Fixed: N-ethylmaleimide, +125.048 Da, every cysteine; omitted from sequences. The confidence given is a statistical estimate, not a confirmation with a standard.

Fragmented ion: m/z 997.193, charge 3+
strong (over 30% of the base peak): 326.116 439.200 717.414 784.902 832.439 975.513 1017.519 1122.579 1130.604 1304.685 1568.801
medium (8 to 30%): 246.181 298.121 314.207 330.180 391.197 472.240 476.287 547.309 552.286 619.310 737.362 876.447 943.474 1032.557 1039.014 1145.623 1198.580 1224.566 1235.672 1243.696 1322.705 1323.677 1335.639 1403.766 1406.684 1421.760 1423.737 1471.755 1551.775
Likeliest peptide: GLYGIKEDVFLSVPCILGQN(+0.98)GISDVVK (99%)
Modified residues: deamidation on N20 | Molecular formula: C136H217N31O42S | Theoretical neutral mass: 2988.5518 Da | Explained intensity: 81% | Bonds covered: 15 of 26 | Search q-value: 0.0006 | Order not fixed by the main ion series: G1-G4, I5-D8, G18-Q19, G21-I22, S23-V25, V26-K27
Peak assignments: {"y2": 246.181, "y5": 547.309, "y7": 717.414, "y8": 832.439, "y10": 1017.519, "y11": 1130.604, "y12": 1243.696, "y13": 1471.755, "y14": 1568.801, "y14^2+": 784.902, "b4": 391.197, "b8": 876.447, "b9": 975.513, "b10": 1122.579, "b11": 1235.672, "b12": 1322.705, "b13": 1421.760, "y9-17": 943.474, "y9-17^2+": 472.240, "y14-17": 1551.775, "b12-18": 1304.685, "b13-18": 1403.766, "int PC-28": 298.121, "int PC": 326.116, "int PCI": 439.200, "int PCIL": 552.286, "int PCILGQ": 737.362}

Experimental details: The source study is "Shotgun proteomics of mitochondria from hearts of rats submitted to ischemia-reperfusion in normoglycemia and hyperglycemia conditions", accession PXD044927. This sample is of Rattus norvegicus origin. Mitochondria isolated from perfused hearts; proteins briefly run into SDS-PAGE, single band excised, trypsin digested; label-free LC-MS/MS on Q Exactive HF. Conditions of this sample: material: cardiac mitochondria; treatment: ex vivo ischemia-reperfusion; medium: hyperglycemic Krebs-Henseleit buffer. Proteins were subjected to digestion with trypsin. Spectra were acquired on Q Exactive HF.